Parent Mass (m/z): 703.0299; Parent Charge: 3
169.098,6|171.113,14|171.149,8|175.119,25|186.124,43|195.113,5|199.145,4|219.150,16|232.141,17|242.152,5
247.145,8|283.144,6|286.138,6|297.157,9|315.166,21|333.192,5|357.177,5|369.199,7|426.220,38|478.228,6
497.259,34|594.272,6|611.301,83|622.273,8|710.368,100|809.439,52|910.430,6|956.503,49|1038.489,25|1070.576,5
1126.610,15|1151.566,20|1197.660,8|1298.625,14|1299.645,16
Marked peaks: 169.098 = b2-NH3 | 171.113 = int(GL) | 171.149 = int(VV-CO) | 175.119 = y1 | 186.124 = b2 | 199.145 = int(VV) | 219.150 = int(FV-CO) | 232.141 = y2 | 242.152 = int(GLA) | 247.145 = int(FV) | 286.138 = int(DGL) | 297.157 = b3-H2O | 315.166 = b3 | 357.177 = int(DGLA) | 369.199 = y3 | 426.220 = y4 | 478.228 = b4 | 497.259 = y5 | 594.272 = y6-NH3 | 611.301 = y6 | 710.368 = y7 | 809.439 = y8 | 910.430 = b8 | 956.503 = y9 | 1038.489 = b10 | 1126.610 = y11 | 1151.566 = b11 | 1197.660 = y12 | 1298.625 = b12
Rank 1: GKEYFDGLAGLFVVNAGHGR
Probability: 99%
Cleavages seen: 15 of 19

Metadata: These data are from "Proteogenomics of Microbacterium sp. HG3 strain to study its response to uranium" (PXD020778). The sample comes from Microbacterium sp. The sample: strain: HG3. Proteolytic enzyme: trypsin. Note that the instrument was Q Exactive HF.